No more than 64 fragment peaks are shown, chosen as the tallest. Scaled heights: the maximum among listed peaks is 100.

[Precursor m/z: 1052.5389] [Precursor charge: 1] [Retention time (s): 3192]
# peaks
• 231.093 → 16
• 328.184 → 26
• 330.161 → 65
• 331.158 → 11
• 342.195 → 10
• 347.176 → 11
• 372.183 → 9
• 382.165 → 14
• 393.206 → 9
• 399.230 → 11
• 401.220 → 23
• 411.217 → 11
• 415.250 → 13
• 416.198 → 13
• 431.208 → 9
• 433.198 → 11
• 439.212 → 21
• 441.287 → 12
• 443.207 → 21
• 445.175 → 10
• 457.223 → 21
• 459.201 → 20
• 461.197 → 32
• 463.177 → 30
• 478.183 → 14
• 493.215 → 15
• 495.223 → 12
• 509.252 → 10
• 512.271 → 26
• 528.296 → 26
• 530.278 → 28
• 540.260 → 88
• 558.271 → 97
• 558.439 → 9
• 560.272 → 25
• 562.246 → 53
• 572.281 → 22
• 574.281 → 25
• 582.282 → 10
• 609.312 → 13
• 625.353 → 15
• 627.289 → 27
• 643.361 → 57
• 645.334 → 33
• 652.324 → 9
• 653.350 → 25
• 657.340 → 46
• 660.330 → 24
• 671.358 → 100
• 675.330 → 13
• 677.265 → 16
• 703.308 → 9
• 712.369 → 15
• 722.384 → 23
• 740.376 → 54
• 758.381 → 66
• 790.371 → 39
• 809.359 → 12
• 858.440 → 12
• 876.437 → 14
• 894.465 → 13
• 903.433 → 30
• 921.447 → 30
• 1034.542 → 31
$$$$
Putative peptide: TEVLDLSYL (0.99)
Modified residues: none | Calculated monoisotopic mass: 1051.5437 Da | Matched intensity: 46% | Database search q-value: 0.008 | Organism: Homo sapiens | Precursor neutral mass: 1051.532 Da | Order not fixed by the main ion series: T1-E2, L4-D5
Interpreted peaks: b2 = 231.093 | int. VLD = 328.184 | b3 = 330.161 | int. EVL = 342.195 | int. EVLD = 457.223 | a5 = 530.278 | b5-H2O = 540.260 | b5 = 558.271 | a6 = 643.361 | b6-H2O = 653.350 | b6 = 671.358 | b7-H2O = 740.376 | b7 = 758.381 | b8-H2O = 903.433 | b8 = 921.447 | prec-H2O = 1034.542

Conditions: The material is from Homo sapiens. The sample: material: pleural effusion cells; clinical group: epithelioid malignant pleural mesothelioma; extract: HLA class I peptides (W6/32 immunoprecipitation). Proteolytic digestion was not part of the sample preparation. The instrument was Bruker Daltonics timsTOF series.